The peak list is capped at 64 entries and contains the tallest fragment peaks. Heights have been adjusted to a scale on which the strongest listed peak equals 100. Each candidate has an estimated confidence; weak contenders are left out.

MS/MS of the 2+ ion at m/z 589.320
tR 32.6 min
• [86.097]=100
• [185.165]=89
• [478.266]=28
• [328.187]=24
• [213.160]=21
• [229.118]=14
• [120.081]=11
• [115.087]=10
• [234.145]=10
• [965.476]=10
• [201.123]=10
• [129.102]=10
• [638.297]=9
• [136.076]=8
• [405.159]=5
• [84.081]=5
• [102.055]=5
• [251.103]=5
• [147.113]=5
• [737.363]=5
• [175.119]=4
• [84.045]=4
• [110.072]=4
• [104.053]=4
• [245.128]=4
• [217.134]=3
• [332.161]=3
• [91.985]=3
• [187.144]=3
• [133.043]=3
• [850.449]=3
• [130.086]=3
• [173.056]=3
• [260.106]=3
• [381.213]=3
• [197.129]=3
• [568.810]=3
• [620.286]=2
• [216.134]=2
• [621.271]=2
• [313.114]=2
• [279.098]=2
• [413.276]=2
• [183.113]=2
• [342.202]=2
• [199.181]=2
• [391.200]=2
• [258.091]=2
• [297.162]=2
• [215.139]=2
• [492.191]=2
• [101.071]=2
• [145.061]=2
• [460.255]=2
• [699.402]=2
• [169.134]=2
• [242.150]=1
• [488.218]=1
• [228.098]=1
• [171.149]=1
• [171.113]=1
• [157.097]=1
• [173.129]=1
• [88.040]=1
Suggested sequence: VIDLVC[+57.0215]PFSK (prob. 99%)
PTMs: carbamidomethylation on C6
Cleavages seen: 8 of 9
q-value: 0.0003
From protein: ATP synthase subunit beta (atpD, A0A191W7F8)
Species: Vibrio anguillarum
Observed mass: 1176.625 Da
Order not fixed by the main ion series: V1-I2
Assigned peaks:
- y1+, 147.11
- y2+, 234.15
- y3+, 381.21
- y4+, 478.27
- y5+, 638.30
- y6+, 737.36
- y7+, 850.45
- y8+, 965.48
- b2+, 213.16
- b3+, 328.19
- y1-H2O+, 129.10
- y1-NH3+, 130.09
- y2-H2O+, 216.13
- y4-H2O+, 460.26
- y5-H2O+, 620.29
- y5-NH3+, 621.27
- a2+, 185.17
- internal-ID-CO, 201.12
- internal-PF-CO, 217.13
- internal-ID, 229.12
- internal-PF, 245.13
- internal-C[+57.0215]P, 258.09
- internal-VC[+57.0215], 260.11
- internal-PFS, 332.16
- internal-IDL, 342.20
- internal-C[+57.0215]PF, 405.16
- internal-DLVC[+57.0215], 488.22
- internal-C[+57.0215]PFS, 492.19
- Imm-K-NH3, 84.08
- Imm-L/I, 86.10
- Imm-D, 88.04
- Imm-F, 120.08
- Imm-C(cam), 133.04

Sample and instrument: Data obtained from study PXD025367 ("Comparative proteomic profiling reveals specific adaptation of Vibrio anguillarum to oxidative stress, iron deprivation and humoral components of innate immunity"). Sampled organism(s): Vibrio anguillarum. The protein sample was treated with trypsin for digestion. The fragmentation method was HCD, and the measurements were made on Q Exactive.